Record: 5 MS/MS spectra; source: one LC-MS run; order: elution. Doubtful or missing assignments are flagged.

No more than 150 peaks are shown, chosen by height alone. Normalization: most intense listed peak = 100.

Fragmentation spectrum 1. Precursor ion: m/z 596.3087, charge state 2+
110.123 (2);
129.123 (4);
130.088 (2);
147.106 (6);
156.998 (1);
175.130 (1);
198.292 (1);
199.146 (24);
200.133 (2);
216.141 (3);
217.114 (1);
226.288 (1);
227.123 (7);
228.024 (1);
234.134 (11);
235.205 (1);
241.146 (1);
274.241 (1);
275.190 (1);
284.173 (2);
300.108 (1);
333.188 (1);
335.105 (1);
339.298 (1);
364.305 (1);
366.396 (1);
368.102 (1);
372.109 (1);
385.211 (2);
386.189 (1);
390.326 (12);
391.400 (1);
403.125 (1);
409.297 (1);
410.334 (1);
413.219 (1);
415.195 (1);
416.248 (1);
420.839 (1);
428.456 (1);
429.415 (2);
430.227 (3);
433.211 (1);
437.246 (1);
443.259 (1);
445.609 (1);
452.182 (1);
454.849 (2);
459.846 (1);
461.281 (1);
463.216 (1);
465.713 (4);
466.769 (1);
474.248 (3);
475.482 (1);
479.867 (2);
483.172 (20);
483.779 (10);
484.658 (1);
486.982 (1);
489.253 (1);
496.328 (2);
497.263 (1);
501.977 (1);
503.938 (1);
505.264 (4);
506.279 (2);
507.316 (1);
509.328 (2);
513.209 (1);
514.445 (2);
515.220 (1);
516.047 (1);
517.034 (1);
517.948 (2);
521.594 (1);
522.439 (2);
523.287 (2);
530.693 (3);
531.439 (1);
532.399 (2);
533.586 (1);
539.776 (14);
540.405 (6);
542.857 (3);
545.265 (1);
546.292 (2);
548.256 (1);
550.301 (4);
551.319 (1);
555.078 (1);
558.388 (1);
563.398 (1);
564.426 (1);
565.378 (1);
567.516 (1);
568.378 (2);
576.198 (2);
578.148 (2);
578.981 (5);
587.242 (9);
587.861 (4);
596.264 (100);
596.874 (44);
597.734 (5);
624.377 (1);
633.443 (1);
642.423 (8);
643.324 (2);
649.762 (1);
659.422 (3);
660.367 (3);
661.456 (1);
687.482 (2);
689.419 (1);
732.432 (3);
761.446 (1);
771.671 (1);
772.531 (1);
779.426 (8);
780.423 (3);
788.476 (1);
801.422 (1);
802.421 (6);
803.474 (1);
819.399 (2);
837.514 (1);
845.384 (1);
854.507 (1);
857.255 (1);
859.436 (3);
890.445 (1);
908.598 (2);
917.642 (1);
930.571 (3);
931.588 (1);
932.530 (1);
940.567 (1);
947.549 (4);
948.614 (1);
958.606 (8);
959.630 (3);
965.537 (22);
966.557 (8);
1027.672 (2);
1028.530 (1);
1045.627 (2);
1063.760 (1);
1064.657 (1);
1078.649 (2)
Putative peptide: LIGEHHDGVSK, 90%
Elemental formula: C51H82N16O17
Matched intensity: 5%
Peak identities: 505.264 y5, 539.776 y10²⁺, 550.301 b5, 130.088 y1-NH3, 217.114 y2-NH3

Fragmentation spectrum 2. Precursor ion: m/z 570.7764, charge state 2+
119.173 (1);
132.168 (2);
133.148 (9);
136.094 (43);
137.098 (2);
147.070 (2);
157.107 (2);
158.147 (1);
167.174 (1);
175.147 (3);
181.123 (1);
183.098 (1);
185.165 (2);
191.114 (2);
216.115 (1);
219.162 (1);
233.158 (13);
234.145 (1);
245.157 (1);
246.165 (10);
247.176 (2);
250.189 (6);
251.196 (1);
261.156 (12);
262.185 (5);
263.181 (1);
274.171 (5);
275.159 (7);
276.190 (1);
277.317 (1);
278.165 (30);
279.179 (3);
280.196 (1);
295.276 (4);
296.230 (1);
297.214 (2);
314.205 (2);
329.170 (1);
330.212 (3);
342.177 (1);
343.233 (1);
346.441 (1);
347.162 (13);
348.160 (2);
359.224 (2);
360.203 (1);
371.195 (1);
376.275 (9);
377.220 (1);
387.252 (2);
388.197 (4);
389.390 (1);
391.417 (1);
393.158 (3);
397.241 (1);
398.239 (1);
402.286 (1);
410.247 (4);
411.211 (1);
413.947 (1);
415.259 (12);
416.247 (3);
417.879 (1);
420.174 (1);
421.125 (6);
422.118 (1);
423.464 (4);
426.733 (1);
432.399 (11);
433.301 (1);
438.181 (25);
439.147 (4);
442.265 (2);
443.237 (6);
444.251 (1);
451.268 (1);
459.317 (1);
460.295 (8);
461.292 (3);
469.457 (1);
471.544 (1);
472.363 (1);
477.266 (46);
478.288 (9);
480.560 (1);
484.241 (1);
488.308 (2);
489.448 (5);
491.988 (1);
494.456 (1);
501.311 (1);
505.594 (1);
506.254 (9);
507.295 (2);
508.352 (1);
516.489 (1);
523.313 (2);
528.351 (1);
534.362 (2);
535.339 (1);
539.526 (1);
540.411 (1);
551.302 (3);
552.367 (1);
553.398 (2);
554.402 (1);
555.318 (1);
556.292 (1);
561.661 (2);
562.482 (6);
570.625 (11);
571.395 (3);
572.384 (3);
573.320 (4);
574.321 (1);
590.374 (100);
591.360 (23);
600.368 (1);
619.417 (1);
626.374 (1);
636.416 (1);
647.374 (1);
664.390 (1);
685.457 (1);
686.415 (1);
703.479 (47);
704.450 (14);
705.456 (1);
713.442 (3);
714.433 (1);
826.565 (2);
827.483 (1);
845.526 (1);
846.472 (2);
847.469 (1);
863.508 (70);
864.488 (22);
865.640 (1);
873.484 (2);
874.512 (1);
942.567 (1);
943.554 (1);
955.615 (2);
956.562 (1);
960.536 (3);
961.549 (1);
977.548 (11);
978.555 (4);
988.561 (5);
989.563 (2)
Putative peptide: YNC[Carbamidomethyl]ILTNSR, 60%
Peak identities: 157.107 y1-H2O, 421.125 b3-NH3

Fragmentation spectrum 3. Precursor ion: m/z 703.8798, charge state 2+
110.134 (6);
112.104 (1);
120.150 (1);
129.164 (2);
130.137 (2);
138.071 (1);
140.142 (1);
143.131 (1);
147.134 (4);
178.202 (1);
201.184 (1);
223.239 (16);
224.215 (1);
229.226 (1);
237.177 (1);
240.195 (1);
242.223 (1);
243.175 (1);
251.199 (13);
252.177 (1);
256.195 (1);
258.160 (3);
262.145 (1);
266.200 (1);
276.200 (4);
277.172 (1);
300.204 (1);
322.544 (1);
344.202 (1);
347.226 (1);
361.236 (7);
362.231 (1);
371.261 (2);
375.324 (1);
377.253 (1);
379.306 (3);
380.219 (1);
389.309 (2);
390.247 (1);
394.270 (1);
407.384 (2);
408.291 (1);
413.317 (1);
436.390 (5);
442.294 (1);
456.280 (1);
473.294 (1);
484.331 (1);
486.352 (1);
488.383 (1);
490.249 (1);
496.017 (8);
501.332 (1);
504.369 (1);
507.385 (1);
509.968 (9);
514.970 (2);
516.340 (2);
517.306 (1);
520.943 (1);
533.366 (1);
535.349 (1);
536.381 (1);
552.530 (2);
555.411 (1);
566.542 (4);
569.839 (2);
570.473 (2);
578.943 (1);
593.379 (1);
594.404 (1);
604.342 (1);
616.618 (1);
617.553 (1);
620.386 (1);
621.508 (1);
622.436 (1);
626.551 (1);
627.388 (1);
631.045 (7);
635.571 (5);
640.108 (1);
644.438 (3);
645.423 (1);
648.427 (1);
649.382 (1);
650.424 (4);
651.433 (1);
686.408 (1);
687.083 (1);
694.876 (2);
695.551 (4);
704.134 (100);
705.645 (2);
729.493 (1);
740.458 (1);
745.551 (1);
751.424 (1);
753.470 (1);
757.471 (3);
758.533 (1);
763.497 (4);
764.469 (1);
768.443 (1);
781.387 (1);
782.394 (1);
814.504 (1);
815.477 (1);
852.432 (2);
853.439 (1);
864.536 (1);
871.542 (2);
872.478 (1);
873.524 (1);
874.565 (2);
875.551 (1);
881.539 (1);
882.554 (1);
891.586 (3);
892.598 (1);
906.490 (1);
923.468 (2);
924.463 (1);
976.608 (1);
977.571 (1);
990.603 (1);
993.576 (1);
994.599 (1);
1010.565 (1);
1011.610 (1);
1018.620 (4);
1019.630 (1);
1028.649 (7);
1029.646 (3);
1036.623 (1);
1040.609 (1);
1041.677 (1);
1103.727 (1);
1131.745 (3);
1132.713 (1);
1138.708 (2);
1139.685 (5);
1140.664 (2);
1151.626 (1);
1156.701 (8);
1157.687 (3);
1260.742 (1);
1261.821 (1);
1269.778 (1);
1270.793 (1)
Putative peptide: HIQHQLGGFLEK, 60%
Peak identities: 694.876 prec-H2O²⁺

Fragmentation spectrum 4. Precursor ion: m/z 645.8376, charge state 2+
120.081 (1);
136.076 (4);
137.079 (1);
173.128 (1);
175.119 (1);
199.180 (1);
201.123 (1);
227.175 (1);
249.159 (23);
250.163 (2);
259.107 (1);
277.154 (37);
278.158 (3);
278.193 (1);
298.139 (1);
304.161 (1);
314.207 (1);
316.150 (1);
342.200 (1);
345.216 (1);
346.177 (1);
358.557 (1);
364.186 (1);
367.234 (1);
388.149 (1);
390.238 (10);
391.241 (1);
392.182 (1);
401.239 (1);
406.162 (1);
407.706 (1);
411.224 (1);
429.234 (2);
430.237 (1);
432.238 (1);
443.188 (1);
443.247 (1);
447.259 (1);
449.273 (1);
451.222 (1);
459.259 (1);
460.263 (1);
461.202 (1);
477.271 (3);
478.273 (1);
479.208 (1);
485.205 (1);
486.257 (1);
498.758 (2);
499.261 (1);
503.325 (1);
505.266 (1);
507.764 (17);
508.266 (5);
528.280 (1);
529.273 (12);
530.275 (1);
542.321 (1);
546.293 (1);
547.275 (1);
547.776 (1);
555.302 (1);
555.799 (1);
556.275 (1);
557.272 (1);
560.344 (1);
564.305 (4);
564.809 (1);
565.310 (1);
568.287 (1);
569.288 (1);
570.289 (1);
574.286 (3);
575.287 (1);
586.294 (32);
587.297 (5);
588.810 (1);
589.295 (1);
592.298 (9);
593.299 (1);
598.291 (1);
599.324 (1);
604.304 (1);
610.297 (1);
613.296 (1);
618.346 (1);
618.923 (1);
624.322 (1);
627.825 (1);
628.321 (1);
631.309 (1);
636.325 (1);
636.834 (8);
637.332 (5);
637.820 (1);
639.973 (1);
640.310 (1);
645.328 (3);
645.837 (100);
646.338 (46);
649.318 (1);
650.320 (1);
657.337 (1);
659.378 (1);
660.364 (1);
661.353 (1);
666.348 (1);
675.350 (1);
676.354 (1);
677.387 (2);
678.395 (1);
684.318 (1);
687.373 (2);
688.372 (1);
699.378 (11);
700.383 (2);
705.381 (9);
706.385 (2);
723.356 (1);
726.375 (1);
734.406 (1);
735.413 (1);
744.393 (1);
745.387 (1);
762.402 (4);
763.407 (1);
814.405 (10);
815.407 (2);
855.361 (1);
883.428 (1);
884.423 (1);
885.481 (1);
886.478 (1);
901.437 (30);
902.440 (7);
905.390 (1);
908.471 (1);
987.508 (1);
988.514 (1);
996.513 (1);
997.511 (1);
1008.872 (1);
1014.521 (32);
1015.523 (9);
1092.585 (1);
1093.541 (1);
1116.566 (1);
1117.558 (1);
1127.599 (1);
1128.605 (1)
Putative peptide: YLLSDLGPQER, 99%
Elemental formula: C57H91N15O19
Matched intensity: 95%
Peak identities: 175.119 y1, 304.161 y2, 529.273 y4, 586.294 y5, 699.378 y6, 814.405 y7, 407.706 y7²⁺, 901.437 y8, 451.222 y8²⁺, 1014.521 y9, 507.764 y9²⁺, 1127.599 y10, 564.305 y10²⁺, 277.154 b2, 390.238 b3, 477.271 b4, 592.298 b5, 705.381 b6, 762.402 b7, 987.508 b9, 1116.566 b10, 568.287 y5-H2O, 883.428 y8-H2O, 996.513 y9-H2O, 498.758 y9-H2O²⁺, 555.302 y10-H2O²⁺, 459.259 b4-H2O, 574.286 b5-H2O, 687.373 b6-H2O, 744.393 b7-H2O, 249.159 a2, 449.273 a4, 677.387 a6, 734.406 a7, 636.834 prec-H2O²⁺, 645.837 prec²⁺, 173.128 int(LS-CO), 199.180 int(LL-CO), 201.123 int(LS), 227.175 int(LL), 298.139 int(LSD-H2O), 314.207 int(LLS), 316.150 int(LSD), 429.234 int(LLSD), 136.076 Y immonium, 137.079 Y immonium iso1, 250.163 a2 iso1, 278.158 b2 iso1, 391.241 b3 iso1, 430.237 int(LLSD) iso1, 460.263 b4-H2O iso1, 478.273 b4 iso1, 499.261 y9-H2O²⁺ iso1, 508.266 y9²⁺ iso1, 530.275 y4 iso1, 555.799 y10-H2O²⁺ iso1, 564.809 y10²⁺ iso1, 565.310 y10²⁺ iso2, 575.287 b5-H2O iso1, 587.297 y5 iso1, 593.299 b5 iso1, 637.332 prec-H2O²⁺ iso1, 646.338 prec²⁺ iso1, 678.395 a6 iso1, 688.372 b6-H2O iso1, 700.383 y6 iso1, 706.385 b6 iso1, 735.413 a7 iso1, 763.407 b7 iso1, 815.407 y7 iso1, 902.440 y8 iso1, 988.514 b9 iso1, 997.511 y9-H2O iso1, 1015.523 y9 iso1, 1128.605 y10 iso1

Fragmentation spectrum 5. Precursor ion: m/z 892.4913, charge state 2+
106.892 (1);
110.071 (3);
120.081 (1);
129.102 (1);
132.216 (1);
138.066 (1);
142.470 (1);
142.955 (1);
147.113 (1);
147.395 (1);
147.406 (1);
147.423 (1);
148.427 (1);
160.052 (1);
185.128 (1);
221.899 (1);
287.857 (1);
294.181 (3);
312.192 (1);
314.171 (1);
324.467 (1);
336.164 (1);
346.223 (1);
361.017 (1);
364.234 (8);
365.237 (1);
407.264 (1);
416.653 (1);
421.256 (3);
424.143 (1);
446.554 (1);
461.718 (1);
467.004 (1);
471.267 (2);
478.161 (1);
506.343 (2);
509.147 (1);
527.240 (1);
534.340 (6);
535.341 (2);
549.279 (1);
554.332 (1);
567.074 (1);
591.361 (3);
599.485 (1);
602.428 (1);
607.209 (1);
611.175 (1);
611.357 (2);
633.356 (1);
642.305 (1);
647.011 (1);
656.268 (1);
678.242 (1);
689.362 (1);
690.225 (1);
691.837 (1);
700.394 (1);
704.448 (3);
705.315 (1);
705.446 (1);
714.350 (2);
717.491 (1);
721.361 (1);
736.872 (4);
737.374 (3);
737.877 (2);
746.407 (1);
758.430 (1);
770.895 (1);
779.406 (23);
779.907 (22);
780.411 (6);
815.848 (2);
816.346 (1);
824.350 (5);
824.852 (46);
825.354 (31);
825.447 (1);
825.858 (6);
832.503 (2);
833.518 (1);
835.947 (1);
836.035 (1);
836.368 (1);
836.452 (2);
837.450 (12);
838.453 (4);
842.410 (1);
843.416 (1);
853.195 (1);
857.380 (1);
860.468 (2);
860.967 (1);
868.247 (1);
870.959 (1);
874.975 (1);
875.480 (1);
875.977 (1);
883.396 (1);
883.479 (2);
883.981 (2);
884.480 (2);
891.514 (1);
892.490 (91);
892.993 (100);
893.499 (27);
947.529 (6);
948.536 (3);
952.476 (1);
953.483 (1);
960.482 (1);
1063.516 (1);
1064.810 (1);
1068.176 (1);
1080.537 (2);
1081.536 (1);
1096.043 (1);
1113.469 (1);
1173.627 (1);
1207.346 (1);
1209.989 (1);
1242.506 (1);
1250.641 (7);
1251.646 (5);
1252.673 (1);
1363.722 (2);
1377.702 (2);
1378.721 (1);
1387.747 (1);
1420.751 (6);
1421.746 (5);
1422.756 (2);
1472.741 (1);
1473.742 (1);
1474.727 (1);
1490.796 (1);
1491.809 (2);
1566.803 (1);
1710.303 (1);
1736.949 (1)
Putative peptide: LLHGLGLQDPEGFLFK, 99%
Elemental formula: C85H130N20O22
Matched intensity: 69%
Peak identities: 147.113 y1, 294.181 y2, 407.264 y3, 554.332 y4, 611.357 y5, 837.450 y7, 952.476 y8, 1080.537 y9, 1250.641 y11, 1363.722 y12, 1420.751 y13, 779.406 y14²⁺, 835.947 y15²⁺, 364.234 b3, 421.256 b4, 534.340 b5, 591.361 b6, 704.448 b7, 832.503 b8, 947.529 b9, 1173.627 b11, 689.362 b13²⁺, 1490.796 b14, 129.102 y1-H2O, 1063.516 y9-NH3, 770.895 y14-NH3²⁺, 346.223 b3-H2O, 506.343 a5, 883.479 prec-H2O²⁺, 892.490 prec²⁺, 110.071 H immonium, 120.081 F immonium, 365.237 b3 iso1, 535.341 b5 iso1, 705.446 b7 iso1, 779.907 y14²⁺ iso1, 780.411 y14²⁺ iso2, 836.452 y15²⁺ iso1, 838.453 y7 iso1, 883.981 prec-H2O²⁺ iso1, 884.480 prec-H2O²⁺ iso2, 892.993 prec²⁺ iso1, 893.499 prec²⁺ iso2, 948.536 b9 iso1, 953.483 y8 iso1, 1081.536 y9 iso1, 1251.646 y11 iso1, 1421.746 y13 iso1, 1422.756 y13 iso2, 1491.809 b14 iso1

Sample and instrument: Recorded for this sample: run type: standard. Fragmentation = HCD. These are synthetic peptides, not a digest.